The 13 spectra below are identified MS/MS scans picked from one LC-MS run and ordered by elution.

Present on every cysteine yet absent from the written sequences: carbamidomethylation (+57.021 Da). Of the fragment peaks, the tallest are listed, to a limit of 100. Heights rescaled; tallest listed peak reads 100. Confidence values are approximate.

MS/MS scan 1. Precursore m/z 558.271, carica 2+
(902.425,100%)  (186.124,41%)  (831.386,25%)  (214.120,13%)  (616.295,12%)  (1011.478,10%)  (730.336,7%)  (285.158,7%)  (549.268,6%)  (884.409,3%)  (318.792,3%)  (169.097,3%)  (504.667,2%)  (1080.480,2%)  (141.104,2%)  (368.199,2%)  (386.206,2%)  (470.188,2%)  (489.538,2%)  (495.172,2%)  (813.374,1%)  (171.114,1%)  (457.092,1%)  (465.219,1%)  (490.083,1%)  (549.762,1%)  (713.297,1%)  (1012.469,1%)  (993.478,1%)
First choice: NVATNPNEEK
Confidence in the match: 90%
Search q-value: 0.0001
Fragment matches: 171.114 is internal VA; 186.124 is a2+; 214.120 is b2+; 285.158 is b3+; 368.199 is b4-H2O+; 386.206 is b4+; 470.188 is internal PNEE; 549.268 is prec-H2O++; 549.762 is prec-NH3++; 616.295 is y5+; 730.336 is y6+; 813.374 is y7-H2O+; 831.386 is y7+; 884.409 is y8-H2O+; 902.425 is y8+

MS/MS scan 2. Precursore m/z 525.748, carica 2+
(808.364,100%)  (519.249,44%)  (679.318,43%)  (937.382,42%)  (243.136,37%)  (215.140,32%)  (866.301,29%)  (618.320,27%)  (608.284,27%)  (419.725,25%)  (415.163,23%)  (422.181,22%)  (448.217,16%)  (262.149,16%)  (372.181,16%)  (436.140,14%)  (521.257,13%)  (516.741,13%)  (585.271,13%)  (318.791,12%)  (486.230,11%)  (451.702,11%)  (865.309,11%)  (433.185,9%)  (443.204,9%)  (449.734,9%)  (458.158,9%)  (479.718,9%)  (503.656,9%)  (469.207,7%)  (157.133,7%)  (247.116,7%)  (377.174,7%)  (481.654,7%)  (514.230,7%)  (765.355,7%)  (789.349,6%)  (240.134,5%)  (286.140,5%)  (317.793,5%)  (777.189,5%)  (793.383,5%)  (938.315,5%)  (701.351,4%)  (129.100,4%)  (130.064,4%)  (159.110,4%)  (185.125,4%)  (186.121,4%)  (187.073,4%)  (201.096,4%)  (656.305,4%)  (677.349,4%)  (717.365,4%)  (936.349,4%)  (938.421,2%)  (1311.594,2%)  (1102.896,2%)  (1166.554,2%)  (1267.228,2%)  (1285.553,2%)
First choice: EGVM[+15.9949]VAADSR
Confidence in the match: 99%
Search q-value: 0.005
Fragment matches: 187.073 is b2+; 262.149 is y2+; 286.140 is b3+; 377.174 is y3+; 415.163 is b4-H2O+; 448.217 is y4+; 514.230 is b5-H2O+; 516.741 is prec-H2O++; 519.249 is y5+; 585.271 is b6-H2O+; 618.320 is y6+; 656.305 is b7-H2O+; 765.355 is y7+; 789.349 is b8+

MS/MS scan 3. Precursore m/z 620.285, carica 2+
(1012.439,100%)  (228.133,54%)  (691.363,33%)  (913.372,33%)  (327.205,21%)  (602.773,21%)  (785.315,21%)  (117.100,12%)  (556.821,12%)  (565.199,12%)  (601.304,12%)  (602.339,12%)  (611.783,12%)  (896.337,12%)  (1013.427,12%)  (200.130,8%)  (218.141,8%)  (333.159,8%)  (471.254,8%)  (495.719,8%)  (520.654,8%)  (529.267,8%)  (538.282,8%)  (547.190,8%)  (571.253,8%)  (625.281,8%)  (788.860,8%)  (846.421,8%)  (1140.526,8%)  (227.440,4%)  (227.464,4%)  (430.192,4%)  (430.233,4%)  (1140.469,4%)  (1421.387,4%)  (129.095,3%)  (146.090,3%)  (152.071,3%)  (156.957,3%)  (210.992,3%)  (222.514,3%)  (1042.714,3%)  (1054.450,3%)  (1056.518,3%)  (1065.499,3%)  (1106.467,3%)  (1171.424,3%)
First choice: VQVQCYEDAK
Confidence in the match: 90%
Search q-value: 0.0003
Fragment matches: 228.133 is b2+; 327.205 is b3+; 611.783 is prec-NH3++; 625.281 is y5+; 785.315 is y6+; 896.337 is y7-NH3+; 913.372 is y7+; 1012.439 is y8+

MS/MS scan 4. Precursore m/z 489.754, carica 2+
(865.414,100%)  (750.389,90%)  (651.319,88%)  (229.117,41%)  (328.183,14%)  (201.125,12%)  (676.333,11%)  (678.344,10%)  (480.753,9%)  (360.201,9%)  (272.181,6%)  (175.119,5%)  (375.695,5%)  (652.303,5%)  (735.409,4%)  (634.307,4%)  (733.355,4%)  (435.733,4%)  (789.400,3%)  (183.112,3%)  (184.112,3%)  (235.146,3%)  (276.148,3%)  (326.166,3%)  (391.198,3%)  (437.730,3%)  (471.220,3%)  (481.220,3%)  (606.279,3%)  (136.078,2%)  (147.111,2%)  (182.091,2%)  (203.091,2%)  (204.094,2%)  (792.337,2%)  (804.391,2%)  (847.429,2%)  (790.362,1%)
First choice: IDVYQNAR
Confidence in the match: 99%
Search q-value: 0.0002
Fragment matches: 136.078 is Imm-Y; 175.119 is y1+; 201.125 is a2+; 229.117 is b2+; 326.166 is y5++; 328.183 is b3+; 360.201 is y3+; 375.695 is y6++; 391.198 is internal VYQ; 480.753 is prec-H2O++; 651.319 is y5+; 733.355 is b6+; 750.389 is y6+; 804.391 is b7+; 865.414 is y7+

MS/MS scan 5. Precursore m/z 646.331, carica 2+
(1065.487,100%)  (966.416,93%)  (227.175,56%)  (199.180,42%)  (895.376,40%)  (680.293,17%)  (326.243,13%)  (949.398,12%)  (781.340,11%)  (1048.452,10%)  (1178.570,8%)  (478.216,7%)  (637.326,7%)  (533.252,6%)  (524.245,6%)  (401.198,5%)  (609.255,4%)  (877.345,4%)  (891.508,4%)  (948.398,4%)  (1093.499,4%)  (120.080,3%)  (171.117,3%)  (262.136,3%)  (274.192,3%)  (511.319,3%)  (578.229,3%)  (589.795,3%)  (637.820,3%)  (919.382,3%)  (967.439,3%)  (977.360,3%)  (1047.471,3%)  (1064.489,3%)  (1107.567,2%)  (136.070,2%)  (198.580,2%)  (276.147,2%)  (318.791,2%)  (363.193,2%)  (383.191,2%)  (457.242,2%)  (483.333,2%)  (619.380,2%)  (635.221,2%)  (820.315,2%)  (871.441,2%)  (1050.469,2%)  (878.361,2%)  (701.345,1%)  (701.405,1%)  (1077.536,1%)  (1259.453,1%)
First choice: ILVANTAMDTDK
Confidence in the match: 99%
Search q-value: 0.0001
Fragment matches: 199.180 is a2+; 227.175 is b2+; 262.136 is y2+; 326.243 is b3+; 363.193 is y3+; 478.216 is y4+; 511.319 is b5+; 524.245 is y10-H2O++; 533.252 is y10++; 589.795 is y11++; 609.255 is y5+; 637.326 is prec-H2O++; 637.820 is prec-NH3++; 680.293 is y6+; 781.340 is y7+; 878.361 is y8-NH3+; 895.376 is y8+; 948.398 is y9-H2O+; 949.398 is y9-NH3+; 966.416 is y9+; 1047.471 is y10-H2O+; 1048.452 is y10-NH3+; 1065.487 is y10+; 1178.570 is y11+

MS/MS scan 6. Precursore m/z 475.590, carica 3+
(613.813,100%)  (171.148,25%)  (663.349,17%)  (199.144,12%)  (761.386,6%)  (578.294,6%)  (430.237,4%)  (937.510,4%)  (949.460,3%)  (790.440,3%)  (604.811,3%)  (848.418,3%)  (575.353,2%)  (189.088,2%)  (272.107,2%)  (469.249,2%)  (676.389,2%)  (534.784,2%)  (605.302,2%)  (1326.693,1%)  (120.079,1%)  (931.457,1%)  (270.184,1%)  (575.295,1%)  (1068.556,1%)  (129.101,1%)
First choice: VVASMFNTVSNKK
Confidence in the match: 99%
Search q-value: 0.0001
Fragment matches: 120.079 is Imm-F; 129.101 is y1-H2O+; 171.148 is a2+; 199.144 is b2+; 270.184 is b3+; 534.784 is y9++; 575.353 is y5+; 578.294 is y10++; 604.811 is y11-H2O++; 605.302 is y11-NH3++; 613.813 is y11++; 663.349 is y12++; 790.440 is y7+; 937.510 is y8+; 1068.556 is y9+

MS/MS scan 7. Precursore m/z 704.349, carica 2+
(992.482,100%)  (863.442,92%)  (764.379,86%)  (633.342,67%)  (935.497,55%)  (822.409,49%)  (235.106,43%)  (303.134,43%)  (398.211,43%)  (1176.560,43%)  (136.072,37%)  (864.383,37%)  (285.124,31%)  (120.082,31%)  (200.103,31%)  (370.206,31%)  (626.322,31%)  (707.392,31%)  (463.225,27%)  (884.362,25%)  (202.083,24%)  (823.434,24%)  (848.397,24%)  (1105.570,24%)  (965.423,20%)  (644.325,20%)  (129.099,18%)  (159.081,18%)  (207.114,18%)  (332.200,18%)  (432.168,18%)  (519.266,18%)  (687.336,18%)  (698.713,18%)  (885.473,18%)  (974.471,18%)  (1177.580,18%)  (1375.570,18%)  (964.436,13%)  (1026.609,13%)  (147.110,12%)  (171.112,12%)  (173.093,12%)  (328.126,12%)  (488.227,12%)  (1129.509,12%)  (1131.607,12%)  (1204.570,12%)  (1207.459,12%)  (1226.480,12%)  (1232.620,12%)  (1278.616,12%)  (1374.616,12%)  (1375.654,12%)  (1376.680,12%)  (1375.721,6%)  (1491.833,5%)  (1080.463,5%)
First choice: SGGTIEVMGLMQGK
Confidence in the match: 99%
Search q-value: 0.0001
Fragment matches: 147.110 is y1+; 171.112 is internal GL; 202.083 is b3+; 285.124 is b4-H2O+; 303.134 is b4+; 398.211 is b5-H2O+; 463.225 is y4+; 488.227 is y9-NH3++; 626.322 is b7-H2O+; 633.342 is y6+; 644.325 is b7+; 764.379 is y7+; 863.442 is y8+; 974.471 is y9-H2O+; 992.482 is y9+; 1105.570 is y10+; 1204.570 is b12+

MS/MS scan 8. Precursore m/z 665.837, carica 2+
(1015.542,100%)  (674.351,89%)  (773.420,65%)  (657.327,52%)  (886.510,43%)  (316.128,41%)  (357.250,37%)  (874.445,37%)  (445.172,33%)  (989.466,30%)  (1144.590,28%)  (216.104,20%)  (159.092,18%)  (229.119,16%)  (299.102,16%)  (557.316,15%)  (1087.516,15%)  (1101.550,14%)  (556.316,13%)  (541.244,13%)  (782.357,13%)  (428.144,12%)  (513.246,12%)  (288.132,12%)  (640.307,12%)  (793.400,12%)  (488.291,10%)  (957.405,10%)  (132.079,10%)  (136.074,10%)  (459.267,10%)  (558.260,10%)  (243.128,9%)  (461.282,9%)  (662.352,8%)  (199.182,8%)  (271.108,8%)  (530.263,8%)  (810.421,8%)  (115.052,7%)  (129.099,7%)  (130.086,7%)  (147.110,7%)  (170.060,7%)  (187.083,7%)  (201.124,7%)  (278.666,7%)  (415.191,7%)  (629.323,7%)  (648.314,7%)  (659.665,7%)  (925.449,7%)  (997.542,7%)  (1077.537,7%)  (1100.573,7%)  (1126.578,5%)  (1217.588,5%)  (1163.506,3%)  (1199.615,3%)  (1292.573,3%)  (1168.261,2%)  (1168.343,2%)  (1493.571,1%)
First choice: WEELVGEMPLK
Confidence in the match: 99%
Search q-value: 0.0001
Fragment matches: 130.086 is y1-NH3+; 147.110 is y1+; 159.092 is Imm-W; 288.132 is a2+; 316.128 is b2+; 357.250 is y3+; 445.172 is b3+; 488.291 is y4+; 530.263 is a4+; 558.260 is b4+; 657.327 is b5+; 674.351 is y6+; 773.420 is y7+; 886.510 is y8+; 997.542 is y9-H2O+; 1015.542 is y9+; 1126.578 is y10-H2O+; 1144.590 is y10+

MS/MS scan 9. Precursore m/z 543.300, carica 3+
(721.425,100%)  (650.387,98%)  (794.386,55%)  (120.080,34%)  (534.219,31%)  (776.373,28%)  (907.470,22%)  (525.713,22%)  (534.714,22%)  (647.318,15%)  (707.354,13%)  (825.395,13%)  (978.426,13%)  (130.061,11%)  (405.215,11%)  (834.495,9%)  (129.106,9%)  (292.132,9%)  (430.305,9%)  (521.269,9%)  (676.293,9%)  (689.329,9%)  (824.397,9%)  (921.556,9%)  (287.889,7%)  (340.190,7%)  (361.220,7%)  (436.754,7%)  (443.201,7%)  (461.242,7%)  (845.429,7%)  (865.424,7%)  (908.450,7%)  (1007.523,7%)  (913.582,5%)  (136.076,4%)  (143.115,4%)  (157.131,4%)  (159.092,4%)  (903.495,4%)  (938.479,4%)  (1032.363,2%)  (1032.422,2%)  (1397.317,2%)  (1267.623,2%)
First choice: KYQTWSIAGYLVAK
Confidence in the match: 90%
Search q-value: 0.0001
Fragment matches: 136.076 is Imm-Y; 159.092 is Imm-W; 292.132 is internal YQ; 361.220 is y7++; 405.215 is internal IAGY; 430.305 is y4+; 521.269 is b4+; 650.387 is y6+; 689.329 is b5-H2O+; 707.354 is b5+; 721.425 is y7+; 776.373 is b6-H2O+; 794.386 is b6+; 834.495 is y8+; 907.470 is b7+; 921.556 is y9+

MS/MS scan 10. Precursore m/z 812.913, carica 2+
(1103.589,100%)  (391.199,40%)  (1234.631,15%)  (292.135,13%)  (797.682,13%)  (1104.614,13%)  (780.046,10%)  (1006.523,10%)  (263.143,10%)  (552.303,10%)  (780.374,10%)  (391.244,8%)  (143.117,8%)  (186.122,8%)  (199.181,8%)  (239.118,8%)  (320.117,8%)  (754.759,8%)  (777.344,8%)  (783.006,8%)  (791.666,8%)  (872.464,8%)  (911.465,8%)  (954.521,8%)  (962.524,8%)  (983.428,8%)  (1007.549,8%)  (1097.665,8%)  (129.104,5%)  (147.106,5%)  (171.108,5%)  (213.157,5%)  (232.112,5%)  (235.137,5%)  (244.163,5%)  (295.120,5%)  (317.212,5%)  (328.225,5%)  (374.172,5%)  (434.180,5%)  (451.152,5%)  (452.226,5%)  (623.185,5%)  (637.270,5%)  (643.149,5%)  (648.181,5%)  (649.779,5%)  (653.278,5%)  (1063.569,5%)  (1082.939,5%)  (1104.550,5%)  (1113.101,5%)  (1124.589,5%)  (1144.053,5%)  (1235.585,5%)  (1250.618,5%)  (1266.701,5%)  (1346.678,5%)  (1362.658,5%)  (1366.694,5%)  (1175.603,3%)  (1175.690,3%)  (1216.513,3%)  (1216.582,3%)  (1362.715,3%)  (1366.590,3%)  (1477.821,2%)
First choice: VYQMPPYGVQAMLK
Confidence in the match: 90%
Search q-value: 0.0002
Fragment matches: 129.104 is y1-H2O+; 263.143 is b2+; 374.172 is b3-NH3+; 391.199 is b3+; 391.244 is y3+; 552.303 is y10++; 1006.523 is y9+; 1103.589 is y10+; 1216.582 is b11-H2O+; 1234.631 is y11+; 1362.715 is y12+

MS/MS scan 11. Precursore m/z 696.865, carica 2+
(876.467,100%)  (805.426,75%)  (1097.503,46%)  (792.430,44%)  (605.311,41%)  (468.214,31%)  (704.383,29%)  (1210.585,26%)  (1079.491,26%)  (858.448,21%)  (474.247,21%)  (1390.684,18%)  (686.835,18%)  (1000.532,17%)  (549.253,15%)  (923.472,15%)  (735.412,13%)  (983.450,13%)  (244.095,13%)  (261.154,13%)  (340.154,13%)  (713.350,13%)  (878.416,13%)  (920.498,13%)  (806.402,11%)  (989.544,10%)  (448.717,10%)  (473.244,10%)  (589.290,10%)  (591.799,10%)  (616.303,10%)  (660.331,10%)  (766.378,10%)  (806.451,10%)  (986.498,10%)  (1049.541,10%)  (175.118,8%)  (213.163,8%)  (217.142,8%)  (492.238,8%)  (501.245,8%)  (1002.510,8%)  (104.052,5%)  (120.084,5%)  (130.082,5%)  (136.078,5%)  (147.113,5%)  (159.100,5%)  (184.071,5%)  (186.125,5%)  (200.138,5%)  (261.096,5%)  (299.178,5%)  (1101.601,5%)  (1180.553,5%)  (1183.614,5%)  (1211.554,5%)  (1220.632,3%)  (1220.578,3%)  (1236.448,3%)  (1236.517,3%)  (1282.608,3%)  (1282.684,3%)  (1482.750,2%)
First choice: IVMELFADTTPR
Confidence in the match: 90%
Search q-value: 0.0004
Fragment matches: 104.052 is Imm-M; 175.118 is y1+; 213.163 is b2+; 473.244 is b4+; 589.290 is y5+; 660.331 is y6+; 920.498 is y8+; 1002.510 is b9-H2O+; 1049.541 is y9+; 1180.553 is y10+

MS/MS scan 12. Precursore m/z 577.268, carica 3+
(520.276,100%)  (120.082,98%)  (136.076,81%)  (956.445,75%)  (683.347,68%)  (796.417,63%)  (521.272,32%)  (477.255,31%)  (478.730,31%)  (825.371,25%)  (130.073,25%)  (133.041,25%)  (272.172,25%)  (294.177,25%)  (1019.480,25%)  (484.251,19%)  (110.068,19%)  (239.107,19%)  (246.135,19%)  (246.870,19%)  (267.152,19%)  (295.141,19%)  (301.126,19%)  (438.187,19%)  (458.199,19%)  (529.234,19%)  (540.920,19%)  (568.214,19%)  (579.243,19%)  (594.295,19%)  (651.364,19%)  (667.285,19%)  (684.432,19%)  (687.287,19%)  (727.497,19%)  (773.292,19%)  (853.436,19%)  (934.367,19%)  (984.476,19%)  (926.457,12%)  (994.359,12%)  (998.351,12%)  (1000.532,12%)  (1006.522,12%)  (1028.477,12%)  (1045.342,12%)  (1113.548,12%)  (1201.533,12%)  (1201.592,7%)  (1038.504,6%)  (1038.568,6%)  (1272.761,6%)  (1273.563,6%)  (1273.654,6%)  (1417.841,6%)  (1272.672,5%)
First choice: FFYASSACIYPEFK
Confidence in the match: 99%
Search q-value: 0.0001
Fragment matches: 120.082 is Imm-F; 133.041 is Imm-C(cam); 136.076 is Imm-Y; 267.152 is a2+; 294.177 is y2+; 295.141 is b2+; 458.199 is b3+; 478.730 is y7++; 520.276 is y4+; 529.234 is b4+; 683.347 is y5+; 796.417 is y6+; 934.367 is b8+; 956.445 is y7+; 1201.533 is y10+

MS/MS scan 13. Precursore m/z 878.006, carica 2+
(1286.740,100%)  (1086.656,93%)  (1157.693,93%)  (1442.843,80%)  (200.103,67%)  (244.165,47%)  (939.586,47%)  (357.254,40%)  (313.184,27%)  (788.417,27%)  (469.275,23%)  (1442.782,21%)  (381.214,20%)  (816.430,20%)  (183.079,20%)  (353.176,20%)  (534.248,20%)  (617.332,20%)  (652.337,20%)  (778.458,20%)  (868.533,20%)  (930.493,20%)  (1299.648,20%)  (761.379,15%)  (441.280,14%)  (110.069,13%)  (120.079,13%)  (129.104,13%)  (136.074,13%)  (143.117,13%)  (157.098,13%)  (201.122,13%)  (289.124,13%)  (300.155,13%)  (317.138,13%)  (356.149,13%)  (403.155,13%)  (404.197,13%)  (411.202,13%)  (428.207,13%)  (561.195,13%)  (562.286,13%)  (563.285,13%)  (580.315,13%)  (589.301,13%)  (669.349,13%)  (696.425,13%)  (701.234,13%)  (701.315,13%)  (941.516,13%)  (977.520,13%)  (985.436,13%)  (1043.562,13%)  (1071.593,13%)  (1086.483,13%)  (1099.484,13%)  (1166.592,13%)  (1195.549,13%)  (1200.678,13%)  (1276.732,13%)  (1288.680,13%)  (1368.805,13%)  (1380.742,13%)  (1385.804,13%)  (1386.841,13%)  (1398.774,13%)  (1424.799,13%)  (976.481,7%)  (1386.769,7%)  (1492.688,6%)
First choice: AQLGVEAFADALLVIPK
Confidence in the match: 99%
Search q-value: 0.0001
Fragment matches: 120.079 is Imm-F; 157.098 is internal GV; 183.079 is b2-NH3+; 200.103 is b2+; 244.165 is y2+; 300.155 is internal VEA; 313.184 is b3+; 353.176 is b4-NH3+; 357.254 is y3+; 441.280 is a5+; 469.275 is b5+; 580.315 is b6-H2O+; 652.337 is b7-NH3+; 669.349 is b7+; 778.458 is y15++; 816.430 is b8+; 939.586 is y9+; 1086.656 is y10+; 1157.693 is y11+; 1286.740 is y12+; 1368.805 is y13-NH3+; 1380.742 is b14-H2O+; 1385.804 is y13+; 1398.774 is b14+; 1424.799 is y14-H2O+; 1442.843 is y14+

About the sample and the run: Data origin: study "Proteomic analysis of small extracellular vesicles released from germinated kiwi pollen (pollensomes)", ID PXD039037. The sample was sourced from Actinidia chinensis. EVs pelleted by ultracentrifugation (100000 g) from germination medium, lysed in RIPA, S-trap trypsin digestion, RP-HPLC (C18 microflow) on TripleTOF 6600+, data-dependent acquisition (Top 30). Sample details: material: extracellular vesicles from pollen; treatment: germinated pollen; medium: germination medium (10% sucrose, boric acid, calcium nitrate). Protein cleavage by trypsin. The mass spectrometer was TripleTOF 6600.